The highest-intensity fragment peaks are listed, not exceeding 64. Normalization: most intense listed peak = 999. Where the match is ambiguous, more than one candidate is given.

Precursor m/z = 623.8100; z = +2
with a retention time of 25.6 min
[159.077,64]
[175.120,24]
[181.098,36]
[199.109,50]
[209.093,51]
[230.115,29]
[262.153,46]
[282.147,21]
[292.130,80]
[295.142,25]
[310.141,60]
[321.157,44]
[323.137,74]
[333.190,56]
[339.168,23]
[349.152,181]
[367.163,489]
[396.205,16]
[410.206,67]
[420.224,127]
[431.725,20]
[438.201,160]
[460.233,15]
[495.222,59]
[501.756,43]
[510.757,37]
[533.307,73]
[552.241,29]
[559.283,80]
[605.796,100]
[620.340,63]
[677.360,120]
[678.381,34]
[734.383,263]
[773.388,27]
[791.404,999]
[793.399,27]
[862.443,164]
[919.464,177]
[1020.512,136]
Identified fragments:
159.08: internal TG
175.12: y1
199.11: a2
209.09: b2-H2O
230.12: internal TGA
262.15: y2
310.14: b3-H2O
333.19: y3
367.16: b4-H2O
396.21: y9²⁺
420.22: y4
431.73: y10²⁺
438.20: b5-H2O
460.23: y11²⁺
495.22: b6-H2O
501.76: y12-H2O²⁺
510.76: y12²⁺
533.31: y5
552.24: b7-H2O
559.28: y13²⁺
620.34: y6
677.36: y7
734.38: y8
773.39: y9-H2O
791.40: y9
862.44: y10
919.46: y11
1020.51: y12
Leading candidate: EPTGAGGGSLSASR
P(correct): 99%
PTMs: none; Chemical formula: C49H83N17O21; Bond coverage: 13 of 13; Organism: Homo sapiens; Observed mass: 1245.605 Da; Residues the ladder does not order: none

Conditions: Sample species: Homo sapiens. The peptide ions were fragmented by HCD.